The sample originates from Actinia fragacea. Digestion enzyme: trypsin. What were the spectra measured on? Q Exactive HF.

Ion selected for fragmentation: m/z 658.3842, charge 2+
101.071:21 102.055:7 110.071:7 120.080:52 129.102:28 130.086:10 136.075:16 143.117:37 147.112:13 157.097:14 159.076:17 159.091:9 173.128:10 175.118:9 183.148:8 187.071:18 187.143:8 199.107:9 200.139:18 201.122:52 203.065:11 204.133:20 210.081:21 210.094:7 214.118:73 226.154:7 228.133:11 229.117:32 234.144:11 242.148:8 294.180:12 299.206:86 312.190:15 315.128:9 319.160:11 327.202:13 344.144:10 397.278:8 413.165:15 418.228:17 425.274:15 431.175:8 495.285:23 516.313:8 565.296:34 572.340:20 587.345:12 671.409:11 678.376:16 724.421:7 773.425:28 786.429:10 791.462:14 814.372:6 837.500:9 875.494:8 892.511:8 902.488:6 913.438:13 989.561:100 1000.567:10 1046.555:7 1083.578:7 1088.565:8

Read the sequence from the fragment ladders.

The precursor, m/z 658.3842 with charge state 2+, has neutral mass 1314.754 Da.

The y series is read from the C-terminus and starts from water plus a proton (19.018):
y1 147.112: +128.094 = K
y2 204.133: +57.021 = G
y3 319.160: +115.027 = D
y4 418.228: +99.068 = V
y5 565.296: +147.068 = F
y6 678.376: +113.080 = L/I
y7 791.462: +113.086 = L/I
y8 892.511: +101.049 = T
y9 989.561: +97.050 = P
From the last y ion to the whole peptide (MH+): 326.20 = a gap, left open

b ions read from the N-terminal end; the starting point is a proton (1.007):
b ion 157.097: +156.090 = perhaps R, or G + V (order unknown)
b ion 214.118: +57.021 = G
b ion 327.202: +113.084 = L/I

Together the steps give <156.090>GLPTLLFVDGK, with each open stretch written as its mass. Any L could be I.

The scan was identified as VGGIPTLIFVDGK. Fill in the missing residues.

The gap of 156.090 is VG, calculated 156.090.
Total: 1314.755 Da calculated, 1314.754 Da from the precursor.

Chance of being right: 99%
Fragment ions: 120.080 immonium F | 129.102 a(2) | 130.086 y(1)-17 | 147.112 y(1) | 157.097 b(2) | 204.133 y(2) | 214.118 b(3) | 228.133 int(GGI) | 294.180 int(IPT-18) | 299.206 a(4) | 312.190 int(IPT) | 319.160 y(3) | 327.202 b(4) | 418.228 y(4) | 425.274 int(IPTL) | 495.285 y(9)^2+ | 565.296 y(5) | 572.340 int(PTLIF) | 671.409 int(PTLIFV) | 678.376 y(6) | 791.462 y(7) | 892.511 y(8) | 989.561 y(9)